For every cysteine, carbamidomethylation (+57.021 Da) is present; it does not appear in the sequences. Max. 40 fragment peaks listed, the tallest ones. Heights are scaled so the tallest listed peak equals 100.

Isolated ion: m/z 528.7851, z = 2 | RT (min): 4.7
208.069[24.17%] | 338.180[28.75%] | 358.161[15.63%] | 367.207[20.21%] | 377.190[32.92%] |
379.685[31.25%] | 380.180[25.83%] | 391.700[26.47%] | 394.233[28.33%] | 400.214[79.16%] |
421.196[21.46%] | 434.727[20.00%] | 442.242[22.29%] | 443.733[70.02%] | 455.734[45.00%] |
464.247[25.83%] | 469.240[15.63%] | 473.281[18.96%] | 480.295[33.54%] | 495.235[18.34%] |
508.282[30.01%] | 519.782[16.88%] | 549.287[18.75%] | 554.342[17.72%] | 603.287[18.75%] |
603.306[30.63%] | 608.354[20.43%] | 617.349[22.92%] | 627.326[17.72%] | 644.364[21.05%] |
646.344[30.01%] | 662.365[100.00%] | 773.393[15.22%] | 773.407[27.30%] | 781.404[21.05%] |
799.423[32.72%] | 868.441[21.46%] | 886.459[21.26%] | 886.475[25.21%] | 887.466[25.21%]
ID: GLSHLHQHK, 0.99
Mods: none
Elemental formula: C46H73N17O12
Theoretical neutral mass: 1055.5625 Da
Matched intensity: 52%
Protein match: TRAF2 and NCK-interacting protein kinase (TNIK, Q9UKE5)
Location: 140-148
Organism: Homo sapiens
Order taken from the database: G1-L2, H6-Q7
Peak identities: 338.180: internal LSH, 377.190: b4-H2O, 391.700: y6-NH3^2+, 400.214: y6^2+, 434.727: y7-H2O^2+, 443.733: y7^2+, 455.734: b8^2+, 508.282: b5, 519.782: p-H2O^2+, 549.287: y4, 627.326: b6-H2O, 662.365: y5, 773.407: b7, 799.423: y6, 868.441: y7-H2O, 886.459: y7

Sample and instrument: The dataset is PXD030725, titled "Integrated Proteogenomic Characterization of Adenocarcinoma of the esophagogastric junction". Organism(s): Homo sapiens. Sample details: material: esophagogastric junction tissue. The digest was prepared with trypsin. Which instrument? autoflex.